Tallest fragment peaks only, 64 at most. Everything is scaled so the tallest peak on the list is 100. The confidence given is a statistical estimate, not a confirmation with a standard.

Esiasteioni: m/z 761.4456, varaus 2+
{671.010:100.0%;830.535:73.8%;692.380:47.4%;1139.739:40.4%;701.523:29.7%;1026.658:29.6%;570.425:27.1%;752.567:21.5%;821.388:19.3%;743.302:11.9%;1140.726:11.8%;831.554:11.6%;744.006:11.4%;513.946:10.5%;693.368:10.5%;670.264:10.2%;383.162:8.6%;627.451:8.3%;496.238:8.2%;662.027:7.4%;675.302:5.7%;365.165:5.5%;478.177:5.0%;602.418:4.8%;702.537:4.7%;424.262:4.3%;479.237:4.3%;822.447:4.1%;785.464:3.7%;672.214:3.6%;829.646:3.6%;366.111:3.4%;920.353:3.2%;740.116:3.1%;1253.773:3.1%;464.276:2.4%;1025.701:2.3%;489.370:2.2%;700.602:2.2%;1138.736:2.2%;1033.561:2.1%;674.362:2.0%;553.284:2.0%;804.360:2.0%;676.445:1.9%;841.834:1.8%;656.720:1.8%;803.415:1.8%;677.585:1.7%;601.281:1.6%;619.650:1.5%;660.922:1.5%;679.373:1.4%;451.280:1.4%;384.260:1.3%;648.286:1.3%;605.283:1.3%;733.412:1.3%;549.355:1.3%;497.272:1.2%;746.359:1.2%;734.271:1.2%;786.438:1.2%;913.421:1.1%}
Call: [TMTpro]-ALLVEPVINSY
Confidence: 0.99
Mass error: -0.6 ppm
Neutral mass: 1520.877 Da
Specificity: one end was not made by the enzyme
Annotation: {"y3": 383.162, "y4": 496.238, "y6": 692.380, "y7": 821.388, "y9": 1033.561, "b3": 602.418, "b5": 830.535, "b7": 1026.658, "b8": 1139.739, "b9": 1253.773, "y6-H2O": 674.362, "y7-H2O": 803.415, "y7-NH3": 804.360, "int(PVIN)": 424.262, "b8 isotope": 1140.726}

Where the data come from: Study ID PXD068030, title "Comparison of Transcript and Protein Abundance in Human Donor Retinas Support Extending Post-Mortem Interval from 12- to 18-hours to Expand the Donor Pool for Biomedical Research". Taxonomy: Homo sapiens. Sample details: material: retina (macular punch inferior to fovea); mixed in multiplex: post-mortem interval 12 h and 18 h, 7 donors; fraction: high pH fraction 26% acetonitrile. The proteins had been digested by trypsin. Fragmentation: CID; instrument: Orbitrap Eclipse.